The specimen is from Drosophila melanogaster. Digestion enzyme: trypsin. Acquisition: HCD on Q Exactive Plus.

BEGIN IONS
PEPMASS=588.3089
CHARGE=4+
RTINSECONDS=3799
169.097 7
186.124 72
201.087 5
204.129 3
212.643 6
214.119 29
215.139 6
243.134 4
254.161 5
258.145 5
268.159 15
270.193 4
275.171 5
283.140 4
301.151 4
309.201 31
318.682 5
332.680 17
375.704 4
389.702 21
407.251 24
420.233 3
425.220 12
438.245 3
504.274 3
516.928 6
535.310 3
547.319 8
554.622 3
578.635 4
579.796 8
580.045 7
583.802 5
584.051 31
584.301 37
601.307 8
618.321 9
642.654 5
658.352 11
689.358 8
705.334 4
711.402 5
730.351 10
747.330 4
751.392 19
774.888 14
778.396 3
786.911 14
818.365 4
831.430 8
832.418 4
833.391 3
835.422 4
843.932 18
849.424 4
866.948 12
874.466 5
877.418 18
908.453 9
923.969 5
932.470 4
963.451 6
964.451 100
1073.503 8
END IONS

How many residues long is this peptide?
19 residues.

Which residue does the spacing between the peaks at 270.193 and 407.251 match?
The spacing of 137.058 matches histidine (H), whose residue mass is 137.059.

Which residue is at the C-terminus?
K, that is, lysine.

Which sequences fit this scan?
RLHQENAWLRDELANTQQK [confident]

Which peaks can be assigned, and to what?
mz,ion
275.17,y2
504.27,y4
618.32,y5
689.36,y6
658.35,y11 2+
751.39,y12 2+
786.91,y13 2+
843.93,y14 2+
908.45,y15 2+
270.19,b2
407.25,b3
204.13,b3 2+
535.31,b4
268.16,b4 2+
332.68,b5 2+
778.40,b6
389.70,b6 2+
425.22,b7 2+
774.89,b12 2+
516.93,b12 3+
831.43,b13 2+
554.62,b13 3+
866.95,b14 2+
923.97,b15 2+
258.15,y2-NH3
301.15,y5-NH3 2+
835.42,y14-NH3 2+
583.80,precursor-H2O 4+
584.05,precursor-NH3 4+
215.14,int EL-CO
243.13,int EL
584.30,precursor-NH3 4+ 13C

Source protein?
Kinesin light chain (Klc, P46824), residues 87 to 105.

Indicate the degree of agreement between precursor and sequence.
Error in ppm: +5.4 (calculated m/z 588.3057).

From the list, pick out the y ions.
y2, y4, y5, y6, y11, y12, y13, y14 and y15.

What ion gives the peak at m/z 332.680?
m/z 332.680 is assigned as b5 2+, that is, the first 5 residues (RLHQE), charge 2+.